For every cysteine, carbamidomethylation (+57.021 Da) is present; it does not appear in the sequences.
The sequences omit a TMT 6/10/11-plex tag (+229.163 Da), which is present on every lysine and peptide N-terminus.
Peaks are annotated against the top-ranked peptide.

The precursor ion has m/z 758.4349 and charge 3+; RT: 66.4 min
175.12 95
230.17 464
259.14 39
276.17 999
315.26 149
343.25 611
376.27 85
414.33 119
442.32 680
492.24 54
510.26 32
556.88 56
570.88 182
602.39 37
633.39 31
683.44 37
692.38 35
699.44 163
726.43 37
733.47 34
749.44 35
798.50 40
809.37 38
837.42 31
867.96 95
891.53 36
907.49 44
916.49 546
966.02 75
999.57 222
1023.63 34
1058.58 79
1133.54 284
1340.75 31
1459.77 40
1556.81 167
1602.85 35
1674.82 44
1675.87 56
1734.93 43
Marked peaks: y1 at 175.12 | tag ion at 230.17 | y2-NH3 at 259.14 | y2 at 276.17 | a1 at 315.26 | b1 at 343.25 | a2 at 414.33 | b2 at 442.32 | y4 at 492.24 | b6(2+) at 570.88 | int. PFK at 602.39 | b8(2+) at 683.44 | int. PPFK at 699.44 | y7 at 809.37 | y13(2+) at 867.96 | b12(2+) at 891.53 | y14(2+) at 916.49 | y15(2+) at 966.02 | b14(2+) at 999.57 | y10 at 1133.54 | y13 at 1734.93
Best candidate: LVPPFKPQVTSETDTR
Certainty: confident
Modifications: only the fixed ones | Theoretical neutral mass: 2272.2833 Da | Error: -0.2 ppm | Share of listed intensity explained: 84% | Backbone bonds with an ion: 9 of 15 | Observed mass: 2272.283 Da | Order not shown by the fragments: P4-K6, P7-Q8, T10-E12, T13-D14

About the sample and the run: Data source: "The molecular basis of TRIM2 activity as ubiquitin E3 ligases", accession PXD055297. The study covers Homo sapiens and Mus musculus. Conditions of this sample: method: TMT isobaric labelling, high pH reversed-phase fractionation, nanoLC-MS/MS DDA; fraction: fraction 7. Digestion protease: trypsin. Note that fragmentation was by HCD.